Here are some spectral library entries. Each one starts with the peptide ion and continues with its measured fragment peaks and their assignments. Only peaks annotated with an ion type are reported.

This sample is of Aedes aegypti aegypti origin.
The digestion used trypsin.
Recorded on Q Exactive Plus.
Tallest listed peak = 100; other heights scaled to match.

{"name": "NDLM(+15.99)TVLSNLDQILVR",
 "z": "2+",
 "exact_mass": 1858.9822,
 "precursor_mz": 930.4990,
 "msms": [[175.119,23,"y1"],[202.082,4,"a2"],[230.077,26,"b2"],[249.090,8,"int M(+15.99)T"],[261.127,7,"int LM(+15.99)"],[274.187,10,"y2"],[315.166,7,"a3"],[325.150,7,"b3-H2O"],[343.161,40,"b3"],[348.158,5,"int M(+15.99)TV"],[387.271,19,"y3"],[490.196,17,"b4"],[500.355,7,"y4"],[573.232,17,"b5-H2O"],[591.241,8,"b5"],[628.414,23,"y5"],[672.300,15,"b6-H2O"],[690.312,6,"b6"],[743.441,14,"y6"],[856.524,10,"y7"],[970.567,24,"y8"],[1057.598,71,"y9"],[1153.660,6,"y10-NH3"],[1170.682,100,"y10"],[1269.753,28,"y11"],[1370.801,36,"y12"],[1453.834,11,"y13-CH4SO"],[1517.837,9,"y13"]]}
How sure: 0.99

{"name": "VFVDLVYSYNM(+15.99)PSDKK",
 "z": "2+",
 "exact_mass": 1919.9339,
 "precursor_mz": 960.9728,
 "msms": [[120.081,34,"Imm-F"],[129.102,12,"y1-H2O"],[136.076,10,"Imm-Y"],[147.113,12,"y1"],[213.159,9,"int LV"],[219.149,68,"a2"],[229.118,15,"int DL"],[247.144,98,"b2"],[275.208,14,"y2"],[328.186,49,"int VDL"],[346.212,11,"b3"],[362.170,36,"int FVD"],[427.255,23,"int VDLV"],[428.211,13,"int PSDK"],[461.240,43,"b4"],[475.255,46,"int FVDL"],[546.328,27,"a5"],[556.309,9,"b5-H2O"],[574.321,100,"b5"],[673.392,12,"b6"],[835.402,12,"y7"],[934.461,15,"y8-CH4SO"],[998.460,14,"y8"],[1021.496,25,"y9-CH4SO"],[1085.492,37,"y9"],[1184.556,55,"y10-CH4SO"],[1248.555,76,"y10"],[1283.623,22,"y11-CH4SO"],[1347.627,31,"b11"],[1460.711,8,"y12"],[1511.736,14,"y13-CH4SO"],[1575.734,8,"y13"],[1576.737,11,"y13 iso1"]]}
How sure: 0.99